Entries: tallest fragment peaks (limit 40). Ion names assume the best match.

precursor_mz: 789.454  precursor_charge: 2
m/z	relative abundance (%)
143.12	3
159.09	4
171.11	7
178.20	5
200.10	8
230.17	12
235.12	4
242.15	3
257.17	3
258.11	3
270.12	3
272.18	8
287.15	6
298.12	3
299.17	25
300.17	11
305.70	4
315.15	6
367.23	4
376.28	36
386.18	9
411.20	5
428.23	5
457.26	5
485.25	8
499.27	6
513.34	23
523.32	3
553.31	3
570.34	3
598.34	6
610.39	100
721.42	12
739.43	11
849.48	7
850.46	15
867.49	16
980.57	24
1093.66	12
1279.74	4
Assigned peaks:
610.39 → y3
376.28 → y1
299.17 → b3
980.57 → y6
513.34 → y2
867.49 → y5
850.46 → y5-NH3
1093.66 → y7
230.17 → whole tag
721.42 → y4-H2O
739.43 → y4
300.17 → internal WL
386.18 → internal AQW
485.25 → b4
272.18 → internal WL-CO
200.10 → internal AQ
849.48 → y5-H2O
171.11 → b2
598.34 → b5
315.15 → internal QW
499.27 → internal AQWL
287.15 → internal QW-CO
428.23 → internal QWL
457.26 → a4
159.09 → imm W
1279.74 → y8
235.12 → internal PH
143.12 → a2
570.34 → a5
258.11 → internal QE
242.15 → internal IQ
Interpretation: VAQWLIQEPHK(tmt), 0.99
Modified residues: a TMT 6/10/11-plex tag on K11
Intensity explained: 92%
Backbone bonds with an ion: 9 of 10
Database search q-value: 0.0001
Protein match: Adenosine kinase (Adk, P55264)
Location: 88-98
Organism: Mus musculus
Precursor neutral mass: 1576.893 Da
Order not fixed by the main ion series: V1-A2

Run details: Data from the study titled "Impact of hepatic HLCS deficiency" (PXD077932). The sample originates from Mus musculus. Sample details: run type: fraction series; material: liver; genotype: Hlcs floxed; time: 24 h fasted; tmt mix: eGFP-injected control and iCre-injected Hlcs liver knockout; fraction: 4. Enzymatic digestion was performed using trypsin. Note that the data were acquired on Orbitrap Fusion Lumos with HCD fragmentation.